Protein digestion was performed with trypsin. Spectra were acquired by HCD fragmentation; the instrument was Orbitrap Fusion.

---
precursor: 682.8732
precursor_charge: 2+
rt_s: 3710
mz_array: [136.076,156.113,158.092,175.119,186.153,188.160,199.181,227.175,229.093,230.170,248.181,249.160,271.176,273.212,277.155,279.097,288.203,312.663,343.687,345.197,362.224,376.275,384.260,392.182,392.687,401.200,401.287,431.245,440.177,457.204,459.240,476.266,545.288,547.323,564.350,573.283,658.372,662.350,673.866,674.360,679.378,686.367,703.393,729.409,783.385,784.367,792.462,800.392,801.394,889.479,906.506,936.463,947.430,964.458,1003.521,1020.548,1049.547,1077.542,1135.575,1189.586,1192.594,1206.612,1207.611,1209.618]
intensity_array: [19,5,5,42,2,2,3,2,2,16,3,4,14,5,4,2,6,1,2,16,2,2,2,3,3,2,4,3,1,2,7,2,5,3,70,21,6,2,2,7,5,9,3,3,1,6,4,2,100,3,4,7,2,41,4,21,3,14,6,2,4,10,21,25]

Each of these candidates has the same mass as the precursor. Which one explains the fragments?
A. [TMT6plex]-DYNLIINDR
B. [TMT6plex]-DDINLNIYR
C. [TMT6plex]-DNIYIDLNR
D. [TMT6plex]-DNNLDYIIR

D
b and y ions with a match: 3 for A, 3 for B, 5 for C and 15 for D.

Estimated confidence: 0.99
Labelled peaks: {"175.119": "y1", "288.203": "y2", "401.287": "y3", "564.350": "y4", "679.378": "y5", "792.462": "y6", "906.506": "y7", "1020.548": "y8", "345.197": "b1", "459.240": "b2", "573.283": "b3", "686.367": "b4", "801.394": "b5", "964.458": "b6", "1077.542": "b7", "158.092": "y1-17", "271.176": "y2-17", "384.260": "y3-17", "547.323": "y4-17", "662.350": "y5-17", "889.479": "y7-17", "1003.521": "y8-17", "783.385": "b5-18", "784.367": "b5-17", "947.430": "b6-17", "431.245": "a2", "545.288": "a3", "658.372": "a4", "936.463": "a6", "1049.547": "a7", "673.866": "p-18^2", "674.360": "p-17^2", "199.181": "internal-II-28", "227.175": "internal-II", "229.093": "internal-NN", "249.160": "internal-YI-28", "277.155": "internal-YI", "279.097": "internal-DY", "392.182": "internal-LDY", "457.204": "internal-NNLD", "136.076": "Imm-Y", "230.170": "whole tag"}